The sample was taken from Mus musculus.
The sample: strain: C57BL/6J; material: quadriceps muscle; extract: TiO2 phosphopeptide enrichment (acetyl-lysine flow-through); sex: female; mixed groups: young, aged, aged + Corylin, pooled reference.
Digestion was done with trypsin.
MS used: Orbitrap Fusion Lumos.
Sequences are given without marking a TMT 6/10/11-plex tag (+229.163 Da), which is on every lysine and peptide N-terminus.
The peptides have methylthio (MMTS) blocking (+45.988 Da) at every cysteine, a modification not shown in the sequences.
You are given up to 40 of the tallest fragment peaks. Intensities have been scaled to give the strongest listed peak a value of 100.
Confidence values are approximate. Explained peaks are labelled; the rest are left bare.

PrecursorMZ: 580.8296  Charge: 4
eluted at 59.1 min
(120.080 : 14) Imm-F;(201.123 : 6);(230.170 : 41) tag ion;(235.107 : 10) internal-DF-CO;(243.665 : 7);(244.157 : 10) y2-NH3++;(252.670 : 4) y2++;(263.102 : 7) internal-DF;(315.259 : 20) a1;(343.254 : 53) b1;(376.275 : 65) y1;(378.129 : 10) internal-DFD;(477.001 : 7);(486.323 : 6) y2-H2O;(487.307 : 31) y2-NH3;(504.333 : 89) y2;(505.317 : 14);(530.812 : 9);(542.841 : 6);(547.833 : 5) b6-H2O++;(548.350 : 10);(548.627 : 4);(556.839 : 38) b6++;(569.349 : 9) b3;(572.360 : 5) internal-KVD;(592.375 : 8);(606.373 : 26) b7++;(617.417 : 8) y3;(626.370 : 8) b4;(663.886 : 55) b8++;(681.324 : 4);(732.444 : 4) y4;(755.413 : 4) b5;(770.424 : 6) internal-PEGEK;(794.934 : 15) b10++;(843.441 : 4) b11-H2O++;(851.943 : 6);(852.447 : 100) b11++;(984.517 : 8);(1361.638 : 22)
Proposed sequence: IPEGEKVDFDDIQK
Reliability: 0.99
Not ruled out: -
Chemical formula: C96[13C]12H173N20[15N]3O32 | Theoretical neutral mass: 2319.2931 Da | Error: -1.6 ppm | Bond coverage: 11 of 13 | Protein's organism: Mus musculus | Neutral mass: 2319.289 Da | Residues whose order the peaks leave open: P2-E3, F9-D10